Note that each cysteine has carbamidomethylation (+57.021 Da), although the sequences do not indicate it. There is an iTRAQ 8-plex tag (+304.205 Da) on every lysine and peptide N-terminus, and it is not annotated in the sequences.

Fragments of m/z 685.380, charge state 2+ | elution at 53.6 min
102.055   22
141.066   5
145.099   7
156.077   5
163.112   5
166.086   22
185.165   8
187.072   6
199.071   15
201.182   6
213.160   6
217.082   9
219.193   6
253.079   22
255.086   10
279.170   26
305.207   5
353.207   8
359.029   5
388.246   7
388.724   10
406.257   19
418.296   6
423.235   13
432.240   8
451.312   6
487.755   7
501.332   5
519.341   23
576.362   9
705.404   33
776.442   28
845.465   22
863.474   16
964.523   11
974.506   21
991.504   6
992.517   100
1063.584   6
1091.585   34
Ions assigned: 102.055 imm. E, 166.086 y1, 185.165 internal-VL-CO, 187.072 internal-GE, 199.071 internal-SE-H2O, 213.160 internal-VL, 217.082 internal-SE, 279.170 y2, 406.257 b1, 501.332 b2-H2O, 519.341 b2, 576.362 b3, 705.404 b4, 776.442 b5, 845.465 b6-H2O, 863.474 b6, 964.523 a7, 974.506 b7-H2O, 992.517 b7, 1063.584 a8, 1091.585 b8
Proposed peptides:
1. TIGEASEVLF - very strong, 99%
Mods: only the fixed ones
Elemental formula: C55[13C]7H100N13[15N]O20
Calculated mass: 1368.7444 Da
Matched intensity: 75%
Taxon: Penaeus vannamei
Measured neutral mass: 1368.745 Da
Cleavage: one end was not made by the enzyme
Order not fixed by the main ion series: none

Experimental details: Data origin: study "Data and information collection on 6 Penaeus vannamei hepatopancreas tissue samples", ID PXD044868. Organism of origin: Penaeus vannamei. The sample: material: hepatopancreas; treatment: white spot syndrome virus infection; time: 12 h post infection. Enzymatic digestion was performed using trypsin. What were the spectra measured on? Q Exactive HF.